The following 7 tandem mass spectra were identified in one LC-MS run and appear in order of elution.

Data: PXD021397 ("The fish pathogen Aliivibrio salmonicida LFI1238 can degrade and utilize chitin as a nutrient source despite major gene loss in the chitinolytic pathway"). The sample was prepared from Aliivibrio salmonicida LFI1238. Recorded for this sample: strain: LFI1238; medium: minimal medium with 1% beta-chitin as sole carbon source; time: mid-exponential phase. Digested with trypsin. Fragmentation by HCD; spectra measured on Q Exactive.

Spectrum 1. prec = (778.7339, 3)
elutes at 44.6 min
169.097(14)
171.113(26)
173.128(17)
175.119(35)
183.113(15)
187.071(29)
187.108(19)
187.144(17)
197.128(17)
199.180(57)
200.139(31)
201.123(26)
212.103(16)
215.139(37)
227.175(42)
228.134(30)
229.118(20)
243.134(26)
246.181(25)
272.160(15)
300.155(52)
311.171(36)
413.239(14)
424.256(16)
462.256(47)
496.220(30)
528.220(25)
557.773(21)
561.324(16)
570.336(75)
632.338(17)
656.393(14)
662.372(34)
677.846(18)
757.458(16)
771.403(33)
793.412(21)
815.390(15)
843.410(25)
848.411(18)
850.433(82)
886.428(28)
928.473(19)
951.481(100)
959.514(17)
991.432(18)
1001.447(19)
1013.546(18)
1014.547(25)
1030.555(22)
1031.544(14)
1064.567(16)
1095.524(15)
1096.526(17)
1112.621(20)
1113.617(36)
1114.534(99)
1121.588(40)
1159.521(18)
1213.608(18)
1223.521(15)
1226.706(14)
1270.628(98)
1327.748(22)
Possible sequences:
#1 LDDVRESLADVGITGMTVSEVK - confident, 99%
Protein: Nitrogen regulatory protein P-II (glnB, B6EJW1); Precursor neutral mass: 2333.180 Da
Interpreted peaks:
mz,ion
169.097,VS-H2O internal
171.113,GI internal
187.071,AD internal
187.108,VS internal
187.144,IT-CO internal
197.128,IT-H2O internal
201.123,a2
215.139,IT internal
229.118,b2
246.181,y2
272.160,y5-H2O++
300.155,LAD internal
462.256,y4
557.773,b10++
561.324,y5
662.372,y6
793.412,y7
815.390,b7
850.433,y8
928.473,b8
951.481,y9
1064.567,y10
1096.526,b10-H2O
1114.534,b10
1121.588,y11
1213.608,b11
1270.628,b12

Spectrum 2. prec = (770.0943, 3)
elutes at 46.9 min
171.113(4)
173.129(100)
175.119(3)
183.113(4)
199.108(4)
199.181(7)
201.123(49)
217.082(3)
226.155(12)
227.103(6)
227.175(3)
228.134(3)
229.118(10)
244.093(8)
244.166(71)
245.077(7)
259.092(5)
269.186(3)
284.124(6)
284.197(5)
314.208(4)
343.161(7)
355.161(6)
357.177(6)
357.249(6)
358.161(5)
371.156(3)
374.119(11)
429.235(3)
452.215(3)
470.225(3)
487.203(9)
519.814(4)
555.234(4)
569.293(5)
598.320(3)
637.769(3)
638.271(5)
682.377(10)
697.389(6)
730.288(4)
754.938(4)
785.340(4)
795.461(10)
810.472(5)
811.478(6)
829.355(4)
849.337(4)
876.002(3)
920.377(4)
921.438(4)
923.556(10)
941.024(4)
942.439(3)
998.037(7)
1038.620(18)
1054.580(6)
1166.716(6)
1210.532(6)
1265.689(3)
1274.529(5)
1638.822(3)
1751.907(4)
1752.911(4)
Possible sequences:
#1 SLLDEEINEVKPGESVVLIPK - confident, 99%
Protein: Chromosome partitioning protein ParB (VSAL_I0059, B6EP08); Precursor neutral mass: 2307.261 Da
Interpreted peaks:
mz,ion
173.129,a2
183.113,b2-H2O
199.181,LL-CO internal
201.123,b2
217.082,ES internal
226.155,y2-H2O
227.175,LL internal
228.134,IN internal
229.118,LD internal
244.093,NE internal
244.166,y2
245.077,DE internal
259.092,EE internal
284.124,PGE internal
314.208,b3
343.161,NEV internal
357.177,EIN internal
357.249,y3
358.161,LDE internal
371.156,PGES internal
374.119,DEE internal
429.235,b4
470.225,PGESV internal
487.203,LDEE internal
519.814,y10++
569.293,PGESVV internal
754.938,y14++
811.478,y15++
876.002,y16++
923.556,y9-H2O
998.037,y18++
1038.620,y10
1054.580,y19++
1166.716,y11

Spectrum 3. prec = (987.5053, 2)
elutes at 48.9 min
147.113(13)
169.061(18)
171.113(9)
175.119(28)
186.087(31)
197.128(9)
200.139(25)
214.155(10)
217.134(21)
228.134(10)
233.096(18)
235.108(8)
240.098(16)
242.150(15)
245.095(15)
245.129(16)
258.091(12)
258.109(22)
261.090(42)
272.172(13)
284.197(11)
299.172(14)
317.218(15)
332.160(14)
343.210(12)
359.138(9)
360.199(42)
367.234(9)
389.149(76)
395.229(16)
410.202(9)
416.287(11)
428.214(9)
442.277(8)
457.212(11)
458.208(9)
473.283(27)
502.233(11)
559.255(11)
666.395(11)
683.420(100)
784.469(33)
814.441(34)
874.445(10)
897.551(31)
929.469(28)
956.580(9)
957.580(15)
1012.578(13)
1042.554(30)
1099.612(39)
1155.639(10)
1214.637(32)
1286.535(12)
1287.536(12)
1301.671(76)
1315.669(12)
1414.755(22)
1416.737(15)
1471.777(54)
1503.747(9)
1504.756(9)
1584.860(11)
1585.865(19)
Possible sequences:
#1 MEQLGLSDSDLTPILGQR with an M+1 precursor - probable, 90%
Precursor neutral mass: 1972.996 Da (M+1 peak)
Interpreted peaks:
mz,ion
171.113,LG internal
175.119,y1
186.087,GQ internal
214.155,QL-CO internal
233.096,a2
240.098,EQ-H2O internal
242.150,QL internal
258.109,EQ internal
261.090,b2
284.197,LGL internal
299.172,QLG internal
360.199,y3
389.149,b3
428.214,EQLG internal
473.283,y4
502.233,b4
559.255,b5
666.395,y6-NH3
683.420,y6
784.469,y7
897.551,y8
1012.578,y9
1099.612,y10
1214.637,y11
1301.671,y12
1414.755,y13
1471.777,y14
1584.860,y15
1585.865,y15 13C

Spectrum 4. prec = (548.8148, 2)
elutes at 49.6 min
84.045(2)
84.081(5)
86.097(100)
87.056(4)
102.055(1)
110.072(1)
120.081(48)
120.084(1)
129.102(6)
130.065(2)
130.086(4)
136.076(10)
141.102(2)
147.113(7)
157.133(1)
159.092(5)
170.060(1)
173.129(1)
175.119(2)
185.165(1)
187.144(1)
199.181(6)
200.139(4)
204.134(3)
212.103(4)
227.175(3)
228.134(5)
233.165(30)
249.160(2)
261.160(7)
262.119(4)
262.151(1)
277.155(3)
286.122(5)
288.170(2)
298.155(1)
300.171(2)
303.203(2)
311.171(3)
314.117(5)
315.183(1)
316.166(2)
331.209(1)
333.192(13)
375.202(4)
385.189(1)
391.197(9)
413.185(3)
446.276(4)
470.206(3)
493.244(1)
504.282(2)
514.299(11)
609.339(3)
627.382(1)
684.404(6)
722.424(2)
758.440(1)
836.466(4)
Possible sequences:
#1 LFNLYIWK - confident, 99%
Protein: Tyrosine--tRNA ligase (tyrS, B6EHW3); Precursor neutral mass: 1095.615 Da
Interpreted peaks:
mz,ion
84.081,K-NH3 immonium
86.097,L/I immonium
87.056,N immonium
120.081,F immonium
129.102,y1-H2O
130.086,y1-NH3
136.076,Y immonium
147.113,y1
159.092,W immonium
200.139,NL-CO internal
228.134,NL internal
233.165,a2
249.160,LY-CO internal
261.160,b2
262.119,FN internal
277.155,LY internal
300.171,IW internal
315.183,y2-H2O
316.166,y2-NH3
333.192,y2
375.202,b3
391.197,NLY internal
446.276,y3
504.282,NLYI internal
609.339,y4
722.424,y5
836.466,y6

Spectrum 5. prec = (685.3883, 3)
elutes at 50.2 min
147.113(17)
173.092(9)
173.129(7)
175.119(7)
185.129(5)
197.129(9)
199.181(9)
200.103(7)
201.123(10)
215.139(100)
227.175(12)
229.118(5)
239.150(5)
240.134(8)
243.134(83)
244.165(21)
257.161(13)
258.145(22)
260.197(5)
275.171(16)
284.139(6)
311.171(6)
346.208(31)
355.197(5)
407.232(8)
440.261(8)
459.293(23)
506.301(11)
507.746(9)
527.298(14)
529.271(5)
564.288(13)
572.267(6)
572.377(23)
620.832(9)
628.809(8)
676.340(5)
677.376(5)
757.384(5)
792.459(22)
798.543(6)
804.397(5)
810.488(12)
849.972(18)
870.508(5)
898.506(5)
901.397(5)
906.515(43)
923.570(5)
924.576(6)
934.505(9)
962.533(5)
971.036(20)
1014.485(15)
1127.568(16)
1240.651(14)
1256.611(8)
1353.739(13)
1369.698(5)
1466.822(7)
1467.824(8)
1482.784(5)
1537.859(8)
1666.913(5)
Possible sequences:
#1 IELDSGRVEQELILLAQK - confident, 99%
Protein: Outer membrane protein (VSAL_I0208, B6EPJ0); Precursor neutral mass: 2053.143 Da
Interpreted peaks:
mz,ion
147.113,y1
185.129,LA internal
199.181,LI-CO internal
200.103,AQ internal
201.123,LD-CO internal
215.139,a2
227.175,LI internal
229.118,LD internal
243.134,b2
257.161,y2-H2O
258.145,y2-NH3
275.171,y2
346.208,y3
459.293,y4
564.288,b10++
572.377,y5
628.809,b11++
676.340,b12-H2O++
792.459,y14++
798.543,y7
849.972,y15++
906.515,y16++
971.036,y17++
1127.568,b10
1256.611,b11
1369.698,b12
1482.784,b13

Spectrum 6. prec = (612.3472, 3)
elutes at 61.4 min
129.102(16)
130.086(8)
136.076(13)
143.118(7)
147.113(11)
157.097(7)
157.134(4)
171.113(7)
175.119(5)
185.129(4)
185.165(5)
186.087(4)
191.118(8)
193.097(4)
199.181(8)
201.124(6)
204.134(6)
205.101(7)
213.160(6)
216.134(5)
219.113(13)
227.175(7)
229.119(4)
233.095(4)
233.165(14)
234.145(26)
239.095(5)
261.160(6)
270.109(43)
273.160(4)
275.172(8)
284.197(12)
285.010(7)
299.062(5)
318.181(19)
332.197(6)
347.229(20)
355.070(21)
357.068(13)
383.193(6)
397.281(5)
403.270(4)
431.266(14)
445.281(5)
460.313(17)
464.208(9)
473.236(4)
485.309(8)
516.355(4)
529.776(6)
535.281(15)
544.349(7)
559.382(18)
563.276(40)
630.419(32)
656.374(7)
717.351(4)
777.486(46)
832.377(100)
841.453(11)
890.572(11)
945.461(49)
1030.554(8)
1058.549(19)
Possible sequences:
#1 RFC[+57.0215]VPGDLLFAVLLSK - confident, 99%
Protein: DUF3581 domain-containing protein (VSAL_I1766, B6EN40); Precursor neutral mass: 1834.020 Da
Interpreted peaks:
mz,ion
129.102,y1-H2O
130.086,y1-NH3
143.118,AV-CO internal
147.113,y1
171.113,AV internal
185.165,VL-CO internal
191.118,FA-CO internal
199.181,LL-CO internal
201.124,LS internal
213.160,VL internal
216.134,y2-H2O
219.113,FA internal
227.175,LL internal
229.119,DL internal
233.165,LF-CO internal
234.145,y2
261.160,LF internal
270.109,PGD internal
284.197,AVL internal
318.181,FAV internal
332.197,LFA internal
347.229,y3
383.193,PGDL internal
397.281,AVLL internal
431.266,LFAV internal
445.281,LLFA internal
460.313,y4
464.208,b3
473.236,b8++
529.776,b9++
535.281,a4
559.382,y5
563.276,b4
630.419,y6
717.351,b6
777.486,y7
832.377,b7
890.572,y8
945.461,b8
1030.554,a9
1058.549,b9

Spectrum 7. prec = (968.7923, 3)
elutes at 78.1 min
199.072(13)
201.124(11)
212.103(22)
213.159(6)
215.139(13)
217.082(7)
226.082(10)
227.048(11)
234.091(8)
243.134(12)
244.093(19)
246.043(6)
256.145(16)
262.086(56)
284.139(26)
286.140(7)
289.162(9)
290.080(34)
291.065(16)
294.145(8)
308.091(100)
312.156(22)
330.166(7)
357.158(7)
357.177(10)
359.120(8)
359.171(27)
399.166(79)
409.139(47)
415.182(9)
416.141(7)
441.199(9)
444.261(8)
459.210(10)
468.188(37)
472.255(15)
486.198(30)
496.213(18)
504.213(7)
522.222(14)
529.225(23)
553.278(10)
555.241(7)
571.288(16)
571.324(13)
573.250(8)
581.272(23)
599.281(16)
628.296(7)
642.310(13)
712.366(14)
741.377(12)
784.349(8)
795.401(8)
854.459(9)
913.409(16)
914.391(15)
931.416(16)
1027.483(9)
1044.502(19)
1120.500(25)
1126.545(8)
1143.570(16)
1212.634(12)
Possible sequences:
#1 ESLENPNFIVLGDENLPWDSILTC[+57.0215]E - confident, 99%
Protein: 3'(2'),5'-bisphosphate nucleotidase CysQ (cysQ, B6ENV9); Precursor neutral mass: 2903.355 Da
Interpreted peaks:
mz,ion
199.072,b2-H2O
217.082,b2
286.140,LGD internal
290.080,y2-H2O
308.091,y2
312.156,b3-H2O
330.166,b3
357.177,LEN internal
359.120,DEN internal
359.171,PNF internal
399.166,PWD internal
409.139,y3
415.182,LGDE internal
416.141,GDEN internal
441.199,b4-H2O
459.210,b4
472.255,PNFI internal
486.198,PWDS internal
504.213,y4-H2O
522.222,y4
555.241,b5-H2O
571.324,PNFIV internal
573.250,b5
599.281,PWDSI internal
712.366,PWDSIL internal
784.349,b7
913.409,b8-H2O
914.391,b8-NH3
931.416,b8
1027.483,b9-NH3
1044.502,b9
1120.500,y9
1126.545,b10-NH3
1143.570,b10